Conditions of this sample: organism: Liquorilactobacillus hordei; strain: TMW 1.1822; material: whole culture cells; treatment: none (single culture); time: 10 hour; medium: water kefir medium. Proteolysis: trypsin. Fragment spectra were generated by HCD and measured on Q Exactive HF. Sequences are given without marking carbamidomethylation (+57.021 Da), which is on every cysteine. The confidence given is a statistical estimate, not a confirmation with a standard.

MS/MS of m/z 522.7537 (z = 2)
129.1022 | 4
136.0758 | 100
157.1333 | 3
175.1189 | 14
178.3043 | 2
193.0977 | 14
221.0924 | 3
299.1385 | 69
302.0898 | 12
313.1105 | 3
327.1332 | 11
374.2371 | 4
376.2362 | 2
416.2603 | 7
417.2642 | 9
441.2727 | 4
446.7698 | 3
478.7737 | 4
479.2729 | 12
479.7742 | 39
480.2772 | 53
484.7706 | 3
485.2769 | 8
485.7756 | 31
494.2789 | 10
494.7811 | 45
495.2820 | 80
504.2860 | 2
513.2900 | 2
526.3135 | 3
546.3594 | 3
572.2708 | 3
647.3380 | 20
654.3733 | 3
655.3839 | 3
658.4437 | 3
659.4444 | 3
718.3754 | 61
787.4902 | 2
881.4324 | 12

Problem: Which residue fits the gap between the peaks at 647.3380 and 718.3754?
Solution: The difference is 71.0374, which corresponds to alanine (A), residue mass 71.0371.

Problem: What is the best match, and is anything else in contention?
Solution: YYAGSENLK (firm, 98%)

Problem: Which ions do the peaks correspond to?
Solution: y1-H2O (129.1022), immonium Y (136.0758), a2 (299.1385), b2 (327.1332), y3 (374.2371), y4-H2O (485.2769), y6 (647.3380), y7 (718.3754), y8 (881.4324)

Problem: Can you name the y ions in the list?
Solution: y3, y6, y7 and y8.

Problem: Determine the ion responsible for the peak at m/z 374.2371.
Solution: Identity of m/z 374.2371: y3 - the last 3 residues (NLK), charge 1+.